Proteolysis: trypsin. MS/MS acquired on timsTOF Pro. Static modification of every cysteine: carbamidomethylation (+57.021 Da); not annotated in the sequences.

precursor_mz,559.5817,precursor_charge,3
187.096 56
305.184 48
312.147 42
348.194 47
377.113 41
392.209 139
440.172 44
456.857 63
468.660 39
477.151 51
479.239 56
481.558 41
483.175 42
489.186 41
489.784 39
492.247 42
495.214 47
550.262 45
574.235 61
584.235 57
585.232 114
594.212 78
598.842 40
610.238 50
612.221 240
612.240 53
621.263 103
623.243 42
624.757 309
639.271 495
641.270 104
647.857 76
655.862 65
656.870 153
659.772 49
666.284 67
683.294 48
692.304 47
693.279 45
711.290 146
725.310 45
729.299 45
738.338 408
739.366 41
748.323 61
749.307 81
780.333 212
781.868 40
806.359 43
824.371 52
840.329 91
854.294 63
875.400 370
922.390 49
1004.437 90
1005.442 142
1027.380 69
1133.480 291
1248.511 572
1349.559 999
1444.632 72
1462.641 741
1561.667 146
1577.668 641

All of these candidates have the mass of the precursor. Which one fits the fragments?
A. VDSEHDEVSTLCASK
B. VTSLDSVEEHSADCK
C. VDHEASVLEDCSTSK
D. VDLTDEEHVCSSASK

It is D, VDLTDEEHVCSSASK. b and y ions matched in the spectrum: 3 for A, 1 for B, 4 for C and 13 for D.

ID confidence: 98%
Fragment ions: y_3 = 305.18, y_4 = 392.21, y_5 = 479.24, EEHV internal = 495.21, y_6-H2O = 621.26, y_11++ = 624.76, y_6 = 639.27, y_12-H2O++ = 666.28, y_7 = 738.34, y_14-H2O++ = 780.33, y_8 = 875.40, y_9 = 1004.44, y_10 = 1133.48, y_11 = 1248.51, y_12 = 1349.56, y_13-H2O = 1444.63, y_13 = 1462.64, y_14 = 1577.67